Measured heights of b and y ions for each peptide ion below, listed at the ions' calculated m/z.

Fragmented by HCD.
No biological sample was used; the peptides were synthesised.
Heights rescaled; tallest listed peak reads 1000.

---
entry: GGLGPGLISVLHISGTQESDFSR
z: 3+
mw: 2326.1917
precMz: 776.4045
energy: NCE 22
mz_values: [175.119,228.134,285.156,382.208,409.219,439.230,551.324,552.314,607.866,611.278,613.786,651.382,665.398,730.417,738.857,740.321,788.392,794.446,831.908,858.968,888.450,944.992,973.503,1022.029,1026.449,1050.540,1226.565]
intensity_values: [20,130,340,10,10,60,20,180,50,50,10,20,110,20,70,60,90,20,460,20,710,130,140,1000,50,550,40]
ann: ["y1","b3","b4","b5","y3","b6","b12^2","b7","b13^2","y5","y11^2","b14^2","b8","b16^2","y13^2","y6","y14^2","b17^2","y15^2","b18^2","y16^2","y17^2","y18^2","y19^2","y9","y20^2","y11"]

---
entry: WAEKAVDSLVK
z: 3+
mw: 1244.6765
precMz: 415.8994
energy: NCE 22
mz_values: [147.113,246.181,258.124,281.166,330.700,359.265,366.219,387.166,430.266,446.297,494.787,530.306,550.293,561.324,586.298,660.393,731.430,859.525,887.426,1000.510]
intensity_values: [130,40,30,10,20,20,20,10,100,130,160,1000,10,290,20,100,140,30,10,20]
ann: ["y1","y2","b2","y5^2","y6^2","y3","y7^2","b3","y8^2","y4","y9^2","y10^2","b10^2","y5","b5","y6","y7","y8","b8","b9"]

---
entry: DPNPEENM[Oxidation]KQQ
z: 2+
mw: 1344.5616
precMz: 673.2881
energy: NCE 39
mz_values: [147.076,213.087,275.135,327.130,332.658,403.230,510.227,550.265,553.225,664.308,793.351,1019.446]
intensity_values: [753,1000,177,435,106,459,341,106,341,294,224,506]
ann: ["y1","b2","y2","b3","y5^2","y3","y8^2","y4","b5","y5","y6","y8"]

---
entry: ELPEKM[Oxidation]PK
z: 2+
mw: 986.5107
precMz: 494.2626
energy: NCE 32
mz_values: [147.113,243.134,244.166,373.199,391.201,429.741,519.296,648.339,745.391]
intensity_values: [90,90,50,1000,40,40,100,80,510]
ann: ["y1","b2","y2","y6^2","y3","y7^2","y4","y5","y6"]

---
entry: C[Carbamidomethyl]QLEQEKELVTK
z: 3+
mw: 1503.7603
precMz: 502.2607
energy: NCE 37
mz_values: [147.113,248.160,289.096,347.229,402.181,460.313,487.779,523.235,531.223,552.301,589.356,608.843,717.451,846.493,974.552,1045.462,1103.594,1158.546]
intensity_values: [860,1000,590,300,200,210,30,40,130,100,280,170,240,150,110,100,50,40]
ann: ["y1","y2","b2","y3","b3","y4","y8^2","b8^2","b4","y9^2","y5","y10^2","y6","y7","y8","b8","y9","b9"]